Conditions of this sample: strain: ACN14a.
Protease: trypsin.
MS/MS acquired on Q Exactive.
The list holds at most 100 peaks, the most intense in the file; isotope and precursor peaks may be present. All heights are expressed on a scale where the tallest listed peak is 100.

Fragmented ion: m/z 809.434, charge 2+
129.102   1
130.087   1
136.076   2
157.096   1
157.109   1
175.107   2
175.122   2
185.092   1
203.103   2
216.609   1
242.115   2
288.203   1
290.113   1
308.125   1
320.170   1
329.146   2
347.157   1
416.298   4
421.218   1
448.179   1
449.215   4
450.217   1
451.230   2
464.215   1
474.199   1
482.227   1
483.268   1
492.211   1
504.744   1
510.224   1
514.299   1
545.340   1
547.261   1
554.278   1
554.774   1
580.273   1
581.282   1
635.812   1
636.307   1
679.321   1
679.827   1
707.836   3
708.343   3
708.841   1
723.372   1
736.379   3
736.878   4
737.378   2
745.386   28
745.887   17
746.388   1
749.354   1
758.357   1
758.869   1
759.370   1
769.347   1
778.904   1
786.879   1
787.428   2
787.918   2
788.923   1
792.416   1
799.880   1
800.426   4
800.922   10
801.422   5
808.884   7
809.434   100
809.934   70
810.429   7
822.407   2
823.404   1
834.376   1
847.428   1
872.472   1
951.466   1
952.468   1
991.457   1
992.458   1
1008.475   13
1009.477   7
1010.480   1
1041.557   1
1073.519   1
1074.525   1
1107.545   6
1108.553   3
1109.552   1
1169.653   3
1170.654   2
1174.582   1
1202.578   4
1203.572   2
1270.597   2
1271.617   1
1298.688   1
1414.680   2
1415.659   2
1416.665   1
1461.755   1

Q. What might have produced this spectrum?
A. {"RYEPTVTPEEIRK": "confident"}

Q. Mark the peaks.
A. prec²⁺ at 809.434 | prec²⁺ M+1 at 809.934 | prec-NH3²⁺ at 800.922 | prec²⁺ M+2 at 810.429 | prec-NH3²⁺ M+1 at 801.422 | y3 at 416.298 | b12²⁺ M+1 at 736.878 | b10 at 1202.578 | b3 at 449.215 | prec-H2O²⁺ at 800.426 | y10 at 1169.653 | b12²⁺ at 736.379 | b10 M+1 at 1203.572 | y10 M+1 at 1170.654 | imm. Y at 136.076 | b12²⁺ M+2 at 737.378 | y1-NH3 at 130.087 | b7 at 847.428 | b9 at 1073.519 | y12 at 1461.755 | y4 at 545.340 | a3 at 421.218 | y1-H2O at 129.102 | b3 M+1 at 450.217 | y11 at 1298.688 | b9 M+1 at 1074.525 | b2 at 320.170 | y7 at 872.472

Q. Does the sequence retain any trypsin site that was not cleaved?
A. 2 found, after R1 and R12.

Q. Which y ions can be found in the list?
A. y3, y4, y7, y10, y11 and y12.

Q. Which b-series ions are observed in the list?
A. b2, b3, b7, b9, b10 and b12.

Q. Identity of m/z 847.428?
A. The ion observed at m/z 847.428 is b7. It represents the first 7 residues (RYEPTVT), charge 1+.